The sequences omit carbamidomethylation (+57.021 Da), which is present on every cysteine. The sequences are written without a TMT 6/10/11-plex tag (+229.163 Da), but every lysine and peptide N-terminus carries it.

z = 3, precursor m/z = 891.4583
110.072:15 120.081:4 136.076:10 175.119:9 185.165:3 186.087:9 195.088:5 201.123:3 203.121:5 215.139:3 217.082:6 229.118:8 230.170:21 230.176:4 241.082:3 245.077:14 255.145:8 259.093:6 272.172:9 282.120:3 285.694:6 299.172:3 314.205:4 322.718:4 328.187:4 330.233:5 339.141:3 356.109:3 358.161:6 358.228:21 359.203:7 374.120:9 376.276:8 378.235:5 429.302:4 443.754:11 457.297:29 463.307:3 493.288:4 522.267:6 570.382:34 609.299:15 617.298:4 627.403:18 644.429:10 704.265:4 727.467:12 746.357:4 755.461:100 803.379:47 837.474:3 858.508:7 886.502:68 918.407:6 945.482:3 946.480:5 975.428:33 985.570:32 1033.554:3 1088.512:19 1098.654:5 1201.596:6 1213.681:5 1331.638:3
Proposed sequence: QVLGQMVIDEELLGDGHSYSPR (high, 99%)
PTMs: only the fixed ones; Formula: C113[13C]4H187N30[15N]O38S; Theoretical neutral mass: 2671.3479 Da; Share of listed intensity explained: 86%; Bond coverage: 20 of 21; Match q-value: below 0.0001; Stretches of unproven order: none
Peaks accounted for: y1 = 175.119; y2 = 272.172; y3 = 359.203; y4 = 522.267; y5 = 609.299; y6 = 746.357; y7 = 803.379; y8 = 918.407; y9 = 975.428; y10 = 1088.512; y11 = 1201.596; b1 = 358.228; b2 = 457.297; b3 = 570.382; b4 = 627.403; b5 = 755.461; b6 = 886.502; b7 = 985.570; b8 = 1098.654; b9 = 1213.681; y2-NH3 = 255.145; a1 = 330.233; a2 = 429.302; a5 = 727.467; a6 = 858.508; internal GQ = 186.087; internal GH = 195.088; internal ID-CO = 201.123; internal DE-CO = 217.082; internal ID = 229.118; internal EE-H2O = 241.082; internal DE = 245.077; internal EE = 259.093; internal GHS = 282.120; internal LGQ = 299.172; internal VID = 328.187; internal DEE-H2O = 356.109; internal IDE = 358.161; internal DEE = 374.120; Imm-H = 110.072; Imm-Y = 136.076; intact tag = 230.170

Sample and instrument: Organism(s): Homo sapiens. Recorded for this sample: run type: fraction series; material: cells; fraction: 3. Proteins were cut into peptides with trypsin. Spectra from Q Exactive HF, fragmentation method HCD.